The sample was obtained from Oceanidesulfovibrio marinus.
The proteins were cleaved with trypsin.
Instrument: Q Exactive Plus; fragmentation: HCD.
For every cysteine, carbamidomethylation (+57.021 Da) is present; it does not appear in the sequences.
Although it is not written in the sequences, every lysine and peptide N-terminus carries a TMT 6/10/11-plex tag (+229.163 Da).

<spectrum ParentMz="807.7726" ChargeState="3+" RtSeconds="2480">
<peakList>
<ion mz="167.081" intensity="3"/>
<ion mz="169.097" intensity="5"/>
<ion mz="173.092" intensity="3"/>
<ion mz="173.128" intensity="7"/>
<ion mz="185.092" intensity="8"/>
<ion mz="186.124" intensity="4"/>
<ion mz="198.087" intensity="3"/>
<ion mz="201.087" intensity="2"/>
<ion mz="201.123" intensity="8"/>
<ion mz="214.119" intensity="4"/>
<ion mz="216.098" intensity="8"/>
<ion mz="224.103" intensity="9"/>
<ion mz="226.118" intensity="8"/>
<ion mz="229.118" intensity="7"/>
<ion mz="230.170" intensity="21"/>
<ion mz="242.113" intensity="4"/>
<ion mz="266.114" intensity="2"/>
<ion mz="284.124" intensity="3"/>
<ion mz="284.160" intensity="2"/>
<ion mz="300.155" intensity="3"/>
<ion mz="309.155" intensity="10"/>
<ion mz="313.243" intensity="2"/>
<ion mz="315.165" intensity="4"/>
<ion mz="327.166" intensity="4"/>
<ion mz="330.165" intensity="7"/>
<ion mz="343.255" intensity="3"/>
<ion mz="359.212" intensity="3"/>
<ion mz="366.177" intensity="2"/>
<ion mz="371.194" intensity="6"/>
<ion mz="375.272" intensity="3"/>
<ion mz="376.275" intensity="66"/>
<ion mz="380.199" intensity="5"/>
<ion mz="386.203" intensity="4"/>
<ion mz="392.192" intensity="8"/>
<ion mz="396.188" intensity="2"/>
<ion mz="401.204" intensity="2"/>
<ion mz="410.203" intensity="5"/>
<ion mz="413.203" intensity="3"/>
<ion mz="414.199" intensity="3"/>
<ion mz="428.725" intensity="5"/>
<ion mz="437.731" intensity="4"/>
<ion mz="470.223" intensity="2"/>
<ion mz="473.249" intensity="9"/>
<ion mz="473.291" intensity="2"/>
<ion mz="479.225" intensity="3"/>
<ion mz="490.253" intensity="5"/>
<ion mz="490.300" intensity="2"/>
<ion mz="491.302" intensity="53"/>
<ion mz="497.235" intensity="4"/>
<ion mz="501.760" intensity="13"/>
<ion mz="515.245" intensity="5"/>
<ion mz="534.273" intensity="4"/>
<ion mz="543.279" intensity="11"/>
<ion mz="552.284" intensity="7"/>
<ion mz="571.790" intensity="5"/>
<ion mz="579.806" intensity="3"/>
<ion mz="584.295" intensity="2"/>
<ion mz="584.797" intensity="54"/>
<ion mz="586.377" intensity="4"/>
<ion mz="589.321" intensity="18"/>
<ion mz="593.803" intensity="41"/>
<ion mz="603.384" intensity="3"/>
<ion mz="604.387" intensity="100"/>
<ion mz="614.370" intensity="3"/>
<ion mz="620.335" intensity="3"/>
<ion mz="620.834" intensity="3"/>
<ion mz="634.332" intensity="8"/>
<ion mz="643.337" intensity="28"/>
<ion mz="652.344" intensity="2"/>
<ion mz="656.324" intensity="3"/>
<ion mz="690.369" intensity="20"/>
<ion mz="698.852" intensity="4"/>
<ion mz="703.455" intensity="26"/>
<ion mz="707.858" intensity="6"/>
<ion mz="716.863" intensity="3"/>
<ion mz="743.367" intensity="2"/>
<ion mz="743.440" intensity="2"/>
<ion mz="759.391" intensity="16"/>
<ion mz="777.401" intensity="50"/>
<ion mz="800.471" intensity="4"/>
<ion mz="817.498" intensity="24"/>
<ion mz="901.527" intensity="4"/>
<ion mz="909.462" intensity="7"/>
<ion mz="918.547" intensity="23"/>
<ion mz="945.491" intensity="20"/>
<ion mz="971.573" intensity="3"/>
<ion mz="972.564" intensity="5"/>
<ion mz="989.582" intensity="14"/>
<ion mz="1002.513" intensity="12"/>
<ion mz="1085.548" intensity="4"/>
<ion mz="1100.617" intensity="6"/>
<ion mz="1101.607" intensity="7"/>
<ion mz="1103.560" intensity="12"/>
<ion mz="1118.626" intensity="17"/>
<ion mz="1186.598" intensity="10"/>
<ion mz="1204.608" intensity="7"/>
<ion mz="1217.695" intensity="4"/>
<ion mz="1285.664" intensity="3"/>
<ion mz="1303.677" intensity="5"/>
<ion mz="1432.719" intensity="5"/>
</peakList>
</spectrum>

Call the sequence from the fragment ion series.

Neutral mass 2420.296 Da (precursor m/z 807.7726, 3+).

y fragments, read from the C-terminus, starting with one water and one proton (19.018):
y1 376.275: +357.257 = K(+229.16)
y2 491.302: +115.027 = D
y3 604.387: +113.085 = L/I
y4 703.455: +99.068 = V
y5 817.498: +114.043 = N
y6 918.547: +101.049 = T
y7 989.582: +71.035 = A
y8 1118.626: +129.044 = E
y9 1217.695: +99.069 = V
Remainder from the last y ion to MH+: 1203.61 = an unresolved gap

From the N-terminus, the b series, with one proton (1.007) as its origin:
b1 359.212: +358.205 = E with the terminal +229.16
b2 490.253: +131.041 = M
b3 589.321: +99.068 = V
b4 690.369: +101.048 = T
b5 777.401: +87.032 = S
b7 945.491: +168.090 = possibly A + P
b8 1002.513: +57.022 = G
b9 1103.560: +101.047 = T
b10 1204.608: +101.048 = T
b11 1303.677: +99.069 = V
b12 1432.719: +129.042 = E

The steps fix EMVTS[168.090 Da]GTTVEATNVLDK, where a mass stands for residues that they leave open. Read L as L or I.

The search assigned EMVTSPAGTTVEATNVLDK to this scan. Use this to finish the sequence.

The gap of 168.090 is PA, calculated 168.090.
Calculated mass 2420.287 Da; observed 2420.296 Da.

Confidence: secure
Ion assignments:
167.081,internal SP-18
169.097,internal PA
173.092,internal AT
173.128,internal VT-28
185.092,internal SP
186.124,internal NV-28
198.087,internal TN-18
201.087,internal EA
201.123,internal VT
214.119,internal NV
216.098,internal TN
226.118,internal PAG
229.118,internal VE
230.170,intact tag
300.155,internal VEA
315.165,internal TNV
327.166,internal PAGT
330.165,internal TVE
359.212,b1
376.275,y1
386.203,internal ATNV
401.204,internal TVEA
473.291,y2-18
490.253,b2
491.302,y2
586.377,y3-18
589.321,b3
604.387,y3
690.369,b4
703.455,y4
759.391,b5-18
777.401,b5
800.471,y5-17
817.498,y5
901.527,y6-17
918.547,y6
945.491,b7
971.573,y7-18
972.564,y7-17
989.582,y7
1002.513,b8
1085.548,b9-18
1100.617,y8-18
1101.607,y8-17
1103.560,b9
1118.626,y8
1186.598,b10-18
1204.608,b10
1217.695,y9
1285.664,b11-18
1303.677,b11
1432.719,b12